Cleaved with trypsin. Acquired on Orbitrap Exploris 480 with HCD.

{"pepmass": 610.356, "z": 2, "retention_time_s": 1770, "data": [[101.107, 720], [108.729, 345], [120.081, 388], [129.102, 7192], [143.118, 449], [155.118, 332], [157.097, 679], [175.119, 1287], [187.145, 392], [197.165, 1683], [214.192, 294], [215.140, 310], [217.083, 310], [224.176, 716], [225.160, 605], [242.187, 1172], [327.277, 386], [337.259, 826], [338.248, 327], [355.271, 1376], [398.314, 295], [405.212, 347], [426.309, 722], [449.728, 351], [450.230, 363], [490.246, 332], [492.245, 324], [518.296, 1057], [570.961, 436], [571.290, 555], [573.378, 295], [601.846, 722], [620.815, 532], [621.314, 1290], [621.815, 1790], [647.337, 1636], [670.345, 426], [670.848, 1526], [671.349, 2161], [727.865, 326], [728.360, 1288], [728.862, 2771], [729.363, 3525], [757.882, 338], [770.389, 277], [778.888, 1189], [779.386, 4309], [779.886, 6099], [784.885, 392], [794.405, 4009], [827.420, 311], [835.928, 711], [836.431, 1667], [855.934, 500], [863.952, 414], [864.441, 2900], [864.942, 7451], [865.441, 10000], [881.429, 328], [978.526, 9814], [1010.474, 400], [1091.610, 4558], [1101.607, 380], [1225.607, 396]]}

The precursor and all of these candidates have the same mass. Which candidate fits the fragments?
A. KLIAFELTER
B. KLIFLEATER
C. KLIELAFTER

Candidate A: KLIAFELTER. For the b and y ions, the match counts are 12 for A, 7 for B and 7 for C.

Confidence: 0.99
Identified fragments: 101.11 [a1], 120.08 [immonium F], 175.12 [y1], 187.15 [int LT-CO], 214.19 [a2], 215.14 [int LT], 224.18 [b2-H2O], 225.16 [b2-NH3], 242.19 [b2], 327.28 [a3], 337.26 [b3-H2O], 338.25 [b3-NH3], 355.27 [b3], 398.31 [a4], 405.21 [y3], 426.31 [b4], 518.30 [y4], 573.38 [b5], 601.85 [parent-NH3^2], 647.34 [y5], 794.41 [y6], 865.44 [y7], 978.53 [y8], 1091.61 [y9]